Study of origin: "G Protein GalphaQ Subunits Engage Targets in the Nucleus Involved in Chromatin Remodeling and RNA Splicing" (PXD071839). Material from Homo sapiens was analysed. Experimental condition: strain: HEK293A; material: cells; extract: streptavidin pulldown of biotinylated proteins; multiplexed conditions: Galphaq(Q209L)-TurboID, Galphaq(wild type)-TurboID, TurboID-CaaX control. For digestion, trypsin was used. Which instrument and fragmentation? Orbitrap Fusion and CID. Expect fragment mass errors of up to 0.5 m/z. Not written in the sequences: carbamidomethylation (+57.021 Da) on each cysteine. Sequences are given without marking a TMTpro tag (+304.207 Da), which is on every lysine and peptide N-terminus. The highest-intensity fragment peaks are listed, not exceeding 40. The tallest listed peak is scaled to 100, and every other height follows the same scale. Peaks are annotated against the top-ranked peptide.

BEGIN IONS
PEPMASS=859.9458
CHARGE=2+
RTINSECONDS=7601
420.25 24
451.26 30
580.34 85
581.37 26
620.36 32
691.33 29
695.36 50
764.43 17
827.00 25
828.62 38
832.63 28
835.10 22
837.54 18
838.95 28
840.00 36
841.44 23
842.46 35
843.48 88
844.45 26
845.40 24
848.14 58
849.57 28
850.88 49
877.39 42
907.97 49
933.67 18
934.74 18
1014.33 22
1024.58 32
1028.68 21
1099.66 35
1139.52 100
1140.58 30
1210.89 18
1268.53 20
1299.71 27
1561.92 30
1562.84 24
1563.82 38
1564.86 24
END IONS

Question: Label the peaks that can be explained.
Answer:
451.26 → y1 +K
580.34 → y2 +E
695.36 → y3 +D
842.46 → y4 +F
1099.66 → y6 +CP
620.36 → b2 +WE
877.39 → b4 +CP
1024.58 → b5 +F
1139.52 → b6 +D
1268.53 → b7 +E
850.88 → p-H2O²⁺
581.37 → y2 M+1
1140.58 → b6 M+1

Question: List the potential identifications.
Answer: WECPFDEK
Conf.: 0.95

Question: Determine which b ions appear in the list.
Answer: b2, b4, b5, b6 and b7.